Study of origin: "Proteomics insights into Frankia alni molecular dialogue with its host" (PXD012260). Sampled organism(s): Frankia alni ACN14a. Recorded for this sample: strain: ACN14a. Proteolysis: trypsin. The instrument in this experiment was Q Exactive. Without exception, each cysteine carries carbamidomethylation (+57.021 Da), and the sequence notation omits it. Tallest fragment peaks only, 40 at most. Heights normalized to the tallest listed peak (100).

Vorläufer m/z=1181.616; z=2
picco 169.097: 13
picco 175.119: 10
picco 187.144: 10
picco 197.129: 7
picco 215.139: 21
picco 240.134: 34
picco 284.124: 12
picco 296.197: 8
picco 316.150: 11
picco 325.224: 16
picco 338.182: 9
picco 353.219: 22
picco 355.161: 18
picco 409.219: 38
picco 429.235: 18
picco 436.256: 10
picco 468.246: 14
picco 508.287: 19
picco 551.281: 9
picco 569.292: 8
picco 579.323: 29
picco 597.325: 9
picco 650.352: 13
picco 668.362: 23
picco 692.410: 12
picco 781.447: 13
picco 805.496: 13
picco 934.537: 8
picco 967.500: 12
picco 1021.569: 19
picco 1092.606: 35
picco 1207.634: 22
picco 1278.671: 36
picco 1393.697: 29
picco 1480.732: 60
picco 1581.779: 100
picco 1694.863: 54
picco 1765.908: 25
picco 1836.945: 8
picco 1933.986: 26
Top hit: LTVDPAALTSDADASELLAVAYR (0.99)
Formula: C103H168N26O37 | Matched intensity: 93% | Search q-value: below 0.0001 | Source protein: Glutathionylspermidine synthase pre-ATP-grasp-like domain-containing protein (FRAAL4656, Q0RGT8) | Taxon: Frankia alni | Precursor neutral mass: 2361.217 Da
Labelled peaks:
picco 169.097: 13 (int(PA))
picco 175.119: 10 (y1)
picco 187.144: 10 (a2)
picco 197.129: 7 (b2-H2O)
picco 215.139: 21 (b2)
picco 240.134: 34 (int(PAA))
picco 284.124: 12 (int(DPA))
picco 296.197: 8 (b3-H2O)
picco 316.150: 11 (int(TVD))
picco 325.224: 16 (n/a)
picco 338.182: 9 (y2)
picco 353.219: 22 (int(PAAL))
picco 355.161: 18 (int(DPAA))
picco 409.219: 38 (y3)
picco 429.235: 18 (b4)
picco 436.256: 10 (n/a)
picco 468.246: 14 (n/a)
picco 508.287: 19 (y4)
picco 551.281: 9 (n/a)
picco 569.292: 8 (n/a)
picco 579.323: 29 (y5)
picco 597.325: 9 (b6)
picco 650.352: 13 (b7-H2O)
picco 668.362: 23 (b7)
picco 692.410: 12 (y6)
picco 781.447: 13 (b8)
picco 805.496: 13 (y7)
picco 934.537: 8 (y8)
picco 967.500: 12 (y19++)
picco 1021.569: 19 (y9)
picco 1092.606: 35 (y10)
picco 1207.634: 22 (y11)
picco 1278.671: 36 (y12)
picco 1393.697: 29 (y13)
picco 1480.732: 60 (y14)
picco 1581.779: 100 (y15)
picco 1694.863: 54 (y16)
picco 1765.908: 25 (y17)
picco 1836.945: 8 (y18)
picco 1933.986: 26 (y19)